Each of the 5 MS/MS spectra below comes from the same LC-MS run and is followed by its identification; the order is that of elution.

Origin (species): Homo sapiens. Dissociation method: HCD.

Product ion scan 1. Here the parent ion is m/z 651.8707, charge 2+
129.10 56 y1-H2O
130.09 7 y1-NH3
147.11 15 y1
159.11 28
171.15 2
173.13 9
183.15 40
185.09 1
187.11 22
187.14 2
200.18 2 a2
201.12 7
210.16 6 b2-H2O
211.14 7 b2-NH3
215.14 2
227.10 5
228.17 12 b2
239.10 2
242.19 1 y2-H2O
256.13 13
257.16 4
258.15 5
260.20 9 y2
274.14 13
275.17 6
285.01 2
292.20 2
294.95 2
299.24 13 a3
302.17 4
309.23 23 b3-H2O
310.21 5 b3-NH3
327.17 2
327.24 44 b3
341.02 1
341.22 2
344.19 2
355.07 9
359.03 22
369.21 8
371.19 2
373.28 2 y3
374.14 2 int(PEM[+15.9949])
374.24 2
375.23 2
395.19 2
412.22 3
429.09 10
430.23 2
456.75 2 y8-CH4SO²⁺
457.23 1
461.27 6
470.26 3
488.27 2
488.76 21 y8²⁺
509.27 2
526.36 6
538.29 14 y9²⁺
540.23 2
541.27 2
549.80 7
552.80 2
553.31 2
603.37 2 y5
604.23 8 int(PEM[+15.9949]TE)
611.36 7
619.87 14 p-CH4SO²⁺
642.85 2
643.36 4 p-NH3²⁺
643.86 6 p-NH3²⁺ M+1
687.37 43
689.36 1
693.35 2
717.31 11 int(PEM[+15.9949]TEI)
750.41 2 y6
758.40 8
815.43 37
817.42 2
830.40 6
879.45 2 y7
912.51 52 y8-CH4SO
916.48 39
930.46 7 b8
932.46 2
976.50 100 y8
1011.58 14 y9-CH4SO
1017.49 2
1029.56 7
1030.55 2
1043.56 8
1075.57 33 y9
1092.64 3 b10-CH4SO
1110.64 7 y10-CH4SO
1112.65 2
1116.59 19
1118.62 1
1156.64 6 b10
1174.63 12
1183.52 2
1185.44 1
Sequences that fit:
1. KVVPEM[+15.9949]TEILK (prob. 99%)
Modified residues: oxidation on M6
Precursor error: +0.3 ppm
Order taken from the database: K1-V2, T7-E8

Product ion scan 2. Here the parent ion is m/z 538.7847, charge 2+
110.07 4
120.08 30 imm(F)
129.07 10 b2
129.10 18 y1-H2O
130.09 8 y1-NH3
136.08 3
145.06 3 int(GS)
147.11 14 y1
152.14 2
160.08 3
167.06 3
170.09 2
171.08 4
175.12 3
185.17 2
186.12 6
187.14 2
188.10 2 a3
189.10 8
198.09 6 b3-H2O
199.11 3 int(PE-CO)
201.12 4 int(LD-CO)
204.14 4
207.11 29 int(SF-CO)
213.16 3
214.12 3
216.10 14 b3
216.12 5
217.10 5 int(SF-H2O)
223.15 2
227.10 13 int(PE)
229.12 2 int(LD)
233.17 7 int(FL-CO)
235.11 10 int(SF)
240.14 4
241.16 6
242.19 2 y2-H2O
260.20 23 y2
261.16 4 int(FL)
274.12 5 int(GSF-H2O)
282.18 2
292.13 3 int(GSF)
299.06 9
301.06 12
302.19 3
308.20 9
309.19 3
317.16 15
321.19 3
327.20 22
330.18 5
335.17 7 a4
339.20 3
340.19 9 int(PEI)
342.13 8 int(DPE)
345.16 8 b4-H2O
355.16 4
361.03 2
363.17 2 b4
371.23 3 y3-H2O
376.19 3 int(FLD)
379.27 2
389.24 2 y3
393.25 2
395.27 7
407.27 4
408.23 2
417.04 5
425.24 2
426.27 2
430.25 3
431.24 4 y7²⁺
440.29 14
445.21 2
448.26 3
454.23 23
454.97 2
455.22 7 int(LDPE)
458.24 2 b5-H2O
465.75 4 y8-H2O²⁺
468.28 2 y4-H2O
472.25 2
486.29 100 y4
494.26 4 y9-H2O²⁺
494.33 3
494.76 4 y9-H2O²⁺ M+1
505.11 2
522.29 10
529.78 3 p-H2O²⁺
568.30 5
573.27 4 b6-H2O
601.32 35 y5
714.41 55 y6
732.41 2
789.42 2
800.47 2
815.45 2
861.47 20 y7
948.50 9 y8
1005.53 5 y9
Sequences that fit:
1. AGSFLDPEIK (prob. 99%)
Modified residues: none
Precursor error: -0.1 ppm
Order taken from the database: none

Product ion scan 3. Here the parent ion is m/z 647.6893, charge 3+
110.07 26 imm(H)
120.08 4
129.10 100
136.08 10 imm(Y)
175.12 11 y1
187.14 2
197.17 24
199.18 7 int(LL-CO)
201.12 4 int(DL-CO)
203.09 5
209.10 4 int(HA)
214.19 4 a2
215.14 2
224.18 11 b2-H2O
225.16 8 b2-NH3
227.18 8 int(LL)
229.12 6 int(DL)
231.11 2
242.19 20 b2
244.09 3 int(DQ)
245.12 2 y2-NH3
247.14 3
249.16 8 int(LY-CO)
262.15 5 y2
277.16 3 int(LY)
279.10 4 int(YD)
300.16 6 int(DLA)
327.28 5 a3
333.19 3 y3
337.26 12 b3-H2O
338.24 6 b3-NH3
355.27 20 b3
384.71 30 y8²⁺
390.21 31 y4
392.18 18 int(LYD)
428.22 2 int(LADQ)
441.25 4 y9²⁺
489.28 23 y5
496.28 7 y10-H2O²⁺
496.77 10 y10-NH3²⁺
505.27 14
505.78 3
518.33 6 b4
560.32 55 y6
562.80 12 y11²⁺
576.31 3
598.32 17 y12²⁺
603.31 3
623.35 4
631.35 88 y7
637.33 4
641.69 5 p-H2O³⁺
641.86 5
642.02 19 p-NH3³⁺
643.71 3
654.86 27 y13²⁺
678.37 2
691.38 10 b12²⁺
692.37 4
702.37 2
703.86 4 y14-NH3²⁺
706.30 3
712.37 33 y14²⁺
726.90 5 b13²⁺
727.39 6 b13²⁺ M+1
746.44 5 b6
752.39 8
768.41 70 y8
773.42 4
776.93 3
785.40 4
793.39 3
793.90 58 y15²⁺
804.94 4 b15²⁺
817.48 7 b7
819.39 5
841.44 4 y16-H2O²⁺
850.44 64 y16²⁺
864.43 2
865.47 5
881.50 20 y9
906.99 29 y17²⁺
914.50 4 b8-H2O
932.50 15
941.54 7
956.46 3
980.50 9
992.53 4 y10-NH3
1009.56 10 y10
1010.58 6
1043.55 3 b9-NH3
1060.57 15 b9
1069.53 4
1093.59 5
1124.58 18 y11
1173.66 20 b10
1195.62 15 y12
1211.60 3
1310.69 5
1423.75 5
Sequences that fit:
1. KLLYDLADQLHAAVGASR (prob. 99%)
Modified residues: none
Precursor error: -1.0 ppm
Order taken from the database: none

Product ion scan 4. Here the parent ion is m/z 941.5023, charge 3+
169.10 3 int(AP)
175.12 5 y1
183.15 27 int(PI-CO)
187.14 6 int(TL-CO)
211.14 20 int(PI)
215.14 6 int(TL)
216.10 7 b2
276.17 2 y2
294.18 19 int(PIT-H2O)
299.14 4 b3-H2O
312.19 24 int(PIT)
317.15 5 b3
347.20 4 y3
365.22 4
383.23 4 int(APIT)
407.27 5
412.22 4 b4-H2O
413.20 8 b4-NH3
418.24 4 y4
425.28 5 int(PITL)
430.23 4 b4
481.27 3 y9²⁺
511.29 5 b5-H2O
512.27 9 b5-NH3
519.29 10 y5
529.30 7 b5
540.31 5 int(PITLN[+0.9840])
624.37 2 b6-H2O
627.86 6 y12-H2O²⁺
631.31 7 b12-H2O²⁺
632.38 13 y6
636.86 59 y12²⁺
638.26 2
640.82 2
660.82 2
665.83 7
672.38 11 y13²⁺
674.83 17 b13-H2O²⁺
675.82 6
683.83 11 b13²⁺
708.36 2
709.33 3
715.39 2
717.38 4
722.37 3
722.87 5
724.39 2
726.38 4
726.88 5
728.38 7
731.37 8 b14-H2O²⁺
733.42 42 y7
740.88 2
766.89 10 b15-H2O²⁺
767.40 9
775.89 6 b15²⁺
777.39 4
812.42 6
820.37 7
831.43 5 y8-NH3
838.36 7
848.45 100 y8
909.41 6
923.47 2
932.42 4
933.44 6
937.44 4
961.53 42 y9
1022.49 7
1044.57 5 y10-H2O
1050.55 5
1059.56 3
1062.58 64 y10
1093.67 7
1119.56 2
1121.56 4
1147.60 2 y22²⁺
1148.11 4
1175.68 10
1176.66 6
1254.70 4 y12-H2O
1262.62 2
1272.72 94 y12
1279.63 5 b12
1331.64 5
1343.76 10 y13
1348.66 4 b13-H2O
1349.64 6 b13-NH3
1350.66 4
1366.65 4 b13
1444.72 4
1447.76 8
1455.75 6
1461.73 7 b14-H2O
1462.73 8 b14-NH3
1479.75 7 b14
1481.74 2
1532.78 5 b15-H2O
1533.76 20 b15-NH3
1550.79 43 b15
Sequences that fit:
1. QSTLVIAEHANDSLAPITLN[+0.9840]TITAATR (prob. 99%)
Modified residues: deamidation on N20
Precursor error: +1.0 ppm
Order taken from the database: Q1-S2, I6-D12, P16-I17

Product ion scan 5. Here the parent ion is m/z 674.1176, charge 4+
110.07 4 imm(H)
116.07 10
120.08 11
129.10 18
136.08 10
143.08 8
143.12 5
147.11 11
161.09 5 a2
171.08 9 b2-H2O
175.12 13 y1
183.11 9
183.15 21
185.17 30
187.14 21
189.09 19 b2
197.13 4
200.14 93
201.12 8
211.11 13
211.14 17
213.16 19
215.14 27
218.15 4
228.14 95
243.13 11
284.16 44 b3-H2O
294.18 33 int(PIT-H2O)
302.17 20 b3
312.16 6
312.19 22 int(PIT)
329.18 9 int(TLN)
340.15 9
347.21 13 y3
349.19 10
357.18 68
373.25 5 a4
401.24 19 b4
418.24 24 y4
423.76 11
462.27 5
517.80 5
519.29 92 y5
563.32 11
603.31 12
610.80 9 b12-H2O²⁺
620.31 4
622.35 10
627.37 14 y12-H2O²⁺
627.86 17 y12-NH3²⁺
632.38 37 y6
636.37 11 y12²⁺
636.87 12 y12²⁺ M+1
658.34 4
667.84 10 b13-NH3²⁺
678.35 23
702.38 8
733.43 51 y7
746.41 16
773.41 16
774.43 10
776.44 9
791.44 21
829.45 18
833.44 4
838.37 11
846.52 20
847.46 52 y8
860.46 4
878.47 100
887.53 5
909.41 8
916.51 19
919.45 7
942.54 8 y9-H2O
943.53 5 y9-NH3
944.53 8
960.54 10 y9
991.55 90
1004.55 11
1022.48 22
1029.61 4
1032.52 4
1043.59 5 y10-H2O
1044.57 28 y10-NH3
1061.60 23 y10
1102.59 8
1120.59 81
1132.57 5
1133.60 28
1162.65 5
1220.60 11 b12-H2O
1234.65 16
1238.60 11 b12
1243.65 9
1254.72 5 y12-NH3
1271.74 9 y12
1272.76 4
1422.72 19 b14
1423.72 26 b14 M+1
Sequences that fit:
1. STLVIAEHANDSLAPITLNTITAATR (prob. 99%)
Modified residues: none
Precursor error: +0.6 ppm
Order taken from the database: S1-T2, I5-S12, L13-A14, P15-I16, A24-T25